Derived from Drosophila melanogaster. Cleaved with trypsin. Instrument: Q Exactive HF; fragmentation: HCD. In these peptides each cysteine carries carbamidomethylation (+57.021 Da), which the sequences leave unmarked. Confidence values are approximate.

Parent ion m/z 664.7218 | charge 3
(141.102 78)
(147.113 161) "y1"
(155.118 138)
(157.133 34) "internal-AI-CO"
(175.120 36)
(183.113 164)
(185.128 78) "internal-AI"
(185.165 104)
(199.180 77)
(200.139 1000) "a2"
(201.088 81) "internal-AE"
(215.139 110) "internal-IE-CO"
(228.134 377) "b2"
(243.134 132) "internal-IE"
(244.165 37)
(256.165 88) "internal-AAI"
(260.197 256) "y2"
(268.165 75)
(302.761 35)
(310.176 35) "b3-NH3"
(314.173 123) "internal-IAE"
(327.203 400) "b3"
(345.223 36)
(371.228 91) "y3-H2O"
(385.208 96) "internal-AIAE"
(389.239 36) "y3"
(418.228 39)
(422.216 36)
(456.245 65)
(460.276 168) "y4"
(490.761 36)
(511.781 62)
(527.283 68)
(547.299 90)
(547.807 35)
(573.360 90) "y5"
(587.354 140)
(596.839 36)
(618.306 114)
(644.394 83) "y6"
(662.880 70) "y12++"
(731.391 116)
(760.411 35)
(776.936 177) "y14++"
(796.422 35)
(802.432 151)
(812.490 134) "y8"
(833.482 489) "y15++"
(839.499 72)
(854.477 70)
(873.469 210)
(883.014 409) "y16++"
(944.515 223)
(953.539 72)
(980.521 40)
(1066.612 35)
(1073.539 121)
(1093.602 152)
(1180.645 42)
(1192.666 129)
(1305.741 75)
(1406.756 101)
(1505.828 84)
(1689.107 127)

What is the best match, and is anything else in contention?
NLVILDRIENPAAIAELK 99%

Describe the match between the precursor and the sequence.
The calculated value is m/z 664.7211, and the resulting error is +1.0 ppm.

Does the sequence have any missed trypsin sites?
Number missed: 1, directly after R7.